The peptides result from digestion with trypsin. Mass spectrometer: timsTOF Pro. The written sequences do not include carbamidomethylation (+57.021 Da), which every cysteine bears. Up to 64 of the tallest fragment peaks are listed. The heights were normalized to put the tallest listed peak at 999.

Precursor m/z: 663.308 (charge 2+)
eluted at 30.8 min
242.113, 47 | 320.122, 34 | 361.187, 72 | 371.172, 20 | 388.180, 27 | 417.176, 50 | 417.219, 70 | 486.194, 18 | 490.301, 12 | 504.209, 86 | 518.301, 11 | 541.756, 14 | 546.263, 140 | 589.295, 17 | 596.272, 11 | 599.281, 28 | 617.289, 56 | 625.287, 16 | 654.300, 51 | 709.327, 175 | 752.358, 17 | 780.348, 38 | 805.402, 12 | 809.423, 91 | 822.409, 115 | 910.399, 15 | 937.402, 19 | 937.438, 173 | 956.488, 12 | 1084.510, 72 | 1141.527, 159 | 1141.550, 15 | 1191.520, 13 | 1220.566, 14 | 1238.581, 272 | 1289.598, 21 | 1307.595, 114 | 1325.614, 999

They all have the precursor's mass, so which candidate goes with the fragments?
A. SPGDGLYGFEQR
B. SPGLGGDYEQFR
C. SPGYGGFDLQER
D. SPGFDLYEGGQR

(D)
Match counts for b and y ions: 4 for A, 4 for B, 4 for C and 11 for D.

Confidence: near certain, 99%
Fragment matches: 242.11 is b3, 320.12 is internal GFD, 371.17 is b4-H2O, 417.18 is internal PGFD, 417.22 is y4, 486.19 is b5-H2O, 504.21 is b5, 546.26 is y5, 589.30 is a6, 599.28 is b6-H2O, 617.29 is b6, 654.30 is parent-H2O++, 709.33 is y6, 822.41 is y7, 937.44 is y8, 1084.51 is y9, 1141.53 is y10, 1220.57 is y11-H2O, 1238.58 is y11, 1325.61 is parent